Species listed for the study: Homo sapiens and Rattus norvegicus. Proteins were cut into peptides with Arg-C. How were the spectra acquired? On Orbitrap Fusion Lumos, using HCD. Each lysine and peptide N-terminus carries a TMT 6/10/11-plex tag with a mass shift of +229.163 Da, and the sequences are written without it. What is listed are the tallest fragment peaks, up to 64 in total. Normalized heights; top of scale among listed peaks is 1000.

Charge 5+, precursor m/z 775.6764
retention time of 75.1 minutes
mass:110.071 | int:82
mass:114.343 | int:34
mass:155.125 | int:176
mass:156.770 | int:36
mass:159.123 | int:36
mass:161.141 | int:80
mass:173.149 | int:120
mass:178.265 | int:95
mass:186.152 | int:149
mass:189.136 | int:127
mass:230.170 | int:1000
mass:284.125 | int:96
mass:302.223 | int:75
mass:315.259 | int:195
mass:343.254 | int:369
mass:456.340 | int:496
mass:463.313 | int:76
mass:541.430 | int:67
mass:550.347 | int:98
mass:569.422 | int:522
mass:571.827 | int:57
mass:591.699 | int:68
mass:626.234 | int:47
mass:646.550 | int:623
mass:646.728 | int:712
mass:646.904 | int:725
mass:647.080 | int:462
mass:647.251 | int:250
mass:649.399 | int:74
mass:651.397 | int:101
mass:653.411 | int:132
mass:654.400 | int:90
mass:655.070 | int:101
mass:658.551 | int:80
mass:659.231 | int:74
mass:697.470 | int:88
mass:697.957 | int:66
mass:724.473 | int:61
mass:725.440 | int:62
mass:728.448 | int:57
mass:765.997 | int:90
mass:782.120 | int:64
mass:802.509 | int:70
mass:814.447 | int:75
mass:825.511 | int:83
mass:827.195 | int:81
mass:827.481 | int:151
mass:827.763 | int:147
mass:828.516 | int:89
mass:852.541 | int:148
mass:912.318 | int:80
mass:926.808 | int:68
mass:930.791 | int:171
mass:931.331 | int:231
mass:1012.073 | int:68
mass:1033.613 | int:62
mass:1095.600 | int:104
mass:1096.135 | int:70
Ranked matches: {"LLLPGELAKHAVSEGTKAVTKYTSSK": 0.90}
Formula: C162[13C]20H306N37[15N]5O48; Theoretical neutral mass: 3873.3317 Da; Mass error: +3.6 ppm; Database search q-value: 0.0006; Neutral mass: 3873.346 Da
What each peak is:
463.31	y2
550.35	y3
651.40	y4
814.45	y5
653.41	y12³⁺
725.44	y14³⁺
782.12	y16³⁺
343.25	b1
456.34	b2
569.42	b3
852.54	b6
697.47	b9²⁺
766.00	b10²⁺
315.26	a1
541.43	a3
284.13	int. PGE
825.51	int. PGELAK
110.07	immonium H
230.17	whole tag